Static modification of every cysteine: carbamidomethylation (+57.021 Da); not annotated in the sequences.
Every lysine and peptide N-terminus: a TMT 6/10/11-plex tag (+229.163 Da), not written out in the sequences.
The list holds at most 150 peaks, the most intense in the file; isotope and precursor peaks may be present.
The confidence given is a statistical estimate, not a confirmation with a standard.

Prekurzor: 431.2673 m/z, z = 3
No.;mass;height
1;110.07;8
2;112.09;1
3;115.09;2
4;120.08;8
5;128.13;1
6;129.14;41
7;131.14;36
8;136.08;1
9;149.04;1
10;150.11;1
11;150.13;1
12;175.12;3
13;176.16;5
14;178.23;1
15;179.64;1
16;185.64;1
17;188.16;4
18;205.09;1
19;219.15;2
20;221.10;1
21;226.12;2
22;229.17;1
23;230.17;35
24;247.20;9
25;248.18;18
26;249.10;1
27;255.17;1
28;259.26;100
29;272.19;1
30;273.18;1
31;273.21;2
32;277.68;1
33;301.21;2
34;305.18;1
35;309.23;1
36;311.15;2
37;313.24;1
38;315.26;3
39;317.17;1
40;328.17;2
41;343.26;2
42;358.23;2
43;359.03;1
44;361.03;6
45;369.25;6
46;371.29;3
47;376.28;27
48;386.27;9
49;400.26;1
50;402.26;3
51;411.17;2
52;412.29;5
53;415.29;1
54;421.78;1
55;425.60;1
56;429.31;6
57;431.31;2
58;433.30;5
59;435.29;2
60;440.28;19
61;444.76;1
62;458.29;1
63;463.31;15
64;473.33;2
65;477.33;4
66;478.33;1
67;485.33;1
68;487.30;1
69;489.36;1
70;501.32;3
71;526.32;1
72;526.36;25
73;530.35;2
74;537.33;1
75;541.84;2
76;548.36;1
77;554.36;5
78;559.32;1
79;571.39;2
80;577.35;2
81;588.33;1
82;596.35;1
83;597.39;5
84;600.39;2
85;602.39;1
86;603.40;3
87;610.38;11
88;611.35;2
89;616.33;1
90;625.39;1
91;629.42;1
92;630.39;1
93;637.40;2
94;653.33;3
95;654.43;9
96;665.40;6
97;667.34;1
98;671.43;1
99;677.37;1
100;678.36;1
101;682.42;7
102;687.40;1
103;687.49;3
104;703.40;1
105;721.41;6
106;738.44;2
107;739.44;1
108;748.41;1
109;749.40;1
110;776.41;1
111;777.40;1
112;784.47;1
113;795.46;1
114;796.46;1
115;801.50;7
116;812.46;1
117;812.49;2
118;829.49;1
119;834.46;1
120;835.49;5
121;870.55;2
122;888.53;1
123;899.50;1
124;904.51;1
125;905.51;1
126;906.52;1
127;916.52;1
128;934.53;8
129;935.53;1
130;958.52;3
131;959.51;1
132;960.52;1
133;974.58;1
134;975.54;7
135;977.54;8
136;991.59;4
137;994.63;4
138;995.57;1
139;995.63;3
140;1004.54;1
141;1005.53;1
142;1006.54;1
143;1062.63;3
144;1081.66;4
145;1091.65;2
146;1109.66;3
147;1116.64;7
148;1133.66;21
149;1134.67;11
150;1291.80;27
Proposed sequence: RAPQFSK, probability 0.99
Explained intensity: 41%
Stretches of unproven order: none
Matched peaks: 129.14 reporter, 131.14 reporter, 230.17 whole tag, 1291.80 precursor, 376.28 y_1, 440.28 b_2-NH3, 463.31 y_2, 610.38 y_3, 654.43 a_4, 386.27 b_1, 120.08 imm F, 801.50 a_5, 682.42 b_4, 721.41 y_4-NH3, 665.40 b_4-NH3, 429.31 a_2, 835.49 y_5, 554.36 b_3, 738.44 y_4, 128.13 reporter, 112.09 imm R-NH3, 425.60 precursor-NH3(3+), 444.76 y_6-H2O(2+), 812.46 b_5-NH3, 906.52 y_6, 277.68 b_3(2+), 916.52 b_6, 537.33 b_3-NH3, 739.44 y_4 13C, 829.49 b_5, 888.53 a_6, 899.50 b_6-NH3

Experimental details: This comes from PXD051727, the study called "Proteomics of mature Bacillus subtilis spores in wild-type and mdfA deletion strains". The sample was taken from Bacillus subtilis PY79. Sample details: strain: PY79; material: mature spores; extract: high pH reversed-phase peptide fraction; fraction: 7. Digest: trypsin. Instrument of acquisition: Orbitrap Fusion.